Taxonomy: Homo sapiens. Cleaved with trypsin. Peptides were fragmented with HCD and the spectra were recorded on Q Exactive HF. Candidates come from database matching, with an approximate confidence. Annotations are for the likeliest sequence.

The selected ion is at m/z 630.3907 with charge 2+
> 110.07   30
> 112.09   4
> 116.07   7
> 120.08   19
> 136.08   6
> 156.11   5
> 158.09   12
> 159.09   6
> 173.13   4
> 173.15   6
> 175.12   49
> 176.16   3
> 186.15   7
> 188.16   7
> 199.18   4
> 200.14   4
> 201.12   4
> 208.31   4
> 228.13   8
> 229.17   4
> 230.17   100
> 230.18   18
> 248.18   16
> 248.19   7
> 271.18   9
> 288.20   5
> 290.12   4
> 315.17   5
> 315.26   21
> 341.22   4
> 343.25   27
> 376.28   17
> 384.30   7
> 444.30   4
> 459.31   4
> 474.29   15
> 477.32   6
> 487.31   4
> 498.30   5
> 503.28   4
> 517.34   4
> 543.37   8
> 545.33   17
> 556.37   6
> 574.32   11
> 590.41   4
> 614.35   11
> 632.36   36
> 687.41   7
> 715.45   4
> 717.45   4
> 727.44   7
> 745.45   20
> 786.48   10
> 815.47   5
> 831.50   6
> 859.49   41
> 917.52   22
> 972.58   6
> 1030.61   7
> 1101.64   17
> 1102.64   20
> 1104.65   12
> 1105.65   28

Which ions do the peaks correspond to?
mz,ion
112.09,imm. R-17
158.09,y1-17
173.13,int SL-28
175.12,y1
200.14,int LN-28
201.12,int SL
228.13,int LN
230.17,whole tag
271.18,y2-17
288.20,y2
290.12,int MAS
315.17,int SLN
315.26,a1
341.22,int LNL
343.25,b1
474.29,b2
498.30,y4-17
517.34,a3
545.33,b3
614.35,b4-18
632.36,b4
715.45,y6
717.45,a5
727.44,b5-18
745.45,b5
786.48,y7
831.50,a6
859.49,b6
917.52,y8
972.58,b7

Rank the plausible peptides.
(tmt)-IMASLNLLR
Confidence: 99%
Not ruled out: none close

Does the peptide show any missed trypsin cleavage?
Missed cleavages: none.